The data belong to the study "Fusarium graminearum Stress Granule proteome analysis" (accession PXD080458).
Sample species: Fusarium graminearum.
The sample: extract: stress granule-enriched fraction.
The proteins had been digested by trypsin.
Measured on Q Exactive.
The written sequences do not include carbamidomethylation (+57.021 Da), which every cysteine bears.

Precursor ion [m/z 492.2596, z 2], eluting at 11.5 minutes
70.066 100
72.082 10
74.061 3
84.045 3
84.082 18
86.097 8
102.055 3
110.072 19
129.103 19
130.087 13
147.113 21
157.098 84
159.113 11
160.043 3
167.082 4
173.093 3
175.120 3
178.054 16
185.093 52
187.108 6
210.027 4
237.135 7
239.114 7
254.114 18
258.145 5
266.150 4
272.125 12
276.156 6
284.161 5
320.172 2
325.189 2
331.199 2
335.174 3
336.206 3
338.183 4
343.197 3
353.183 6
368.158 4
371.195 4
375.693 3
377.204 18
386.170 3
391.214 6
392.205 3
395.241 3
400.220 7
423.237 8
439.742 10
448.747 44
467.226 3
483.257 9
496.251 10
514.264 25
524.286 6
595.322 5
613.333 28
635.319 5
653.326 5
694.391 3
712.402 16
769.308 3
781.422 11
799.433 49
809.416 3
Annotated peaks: P immonium at 70.07, V immonium at 72.08, T immonium at 74.06, E-H2O immonium at 84.05, K-NH3 immonium at 84.08, E immonium at 102.06, H immonium at 110.07, y1-H2O at 129.10, y1-NH3 at 130.09, y1 at 147.11, a2 at 157.10, SV-CO internal at 159.11, b2-H2O at 167.08, b2 at 185.09, SV internal at 187.11, VH internal at 237.14, HT internal at 239.11, b3-H2O at 254.11, y2-H2O at 258.15, PSV-H2O internal at 266.15, b3 at 272.13, y2 at 276.16, PSV internal at 284.16, VHT-H2O internal at 320.17, VVH internal at 336.21, VHT internal at 338.18, a4 at 343.20, b4-H2O at 353.18, HTE internal at 368.16, b4 at 371.20, y3 at 377.20, y7-H2O²⁺ at 391.21, y7²⁺ at 400.22, SVVH internal at 423.24, y8-H2O²⁺ at 439.74, y8²⁺ at 448.75, VHTE internal at 467.23, precursor-H2O²⁺ at 483.26, y4-H2O at 496.25, y4 at 514.26, y5-H2O at 595.32, y5 at 613.33, y6-H2O at 694.39, y6 at 712.40, y7-H2O at 781.42, y7 at 799.43
Potential peptides:
* SPSVVHTEK, probability 99%
PTMs: none
Chemical formula: C42H70N12O15
Theoretical neutral mass: 982.5084 Da
From protein: Carbohydrate kinase PfkB domain-containing protein (FUG_LOCUS145566, A0A4U9F837)
Protein positions: 245-253
Order not shown by the fragments: none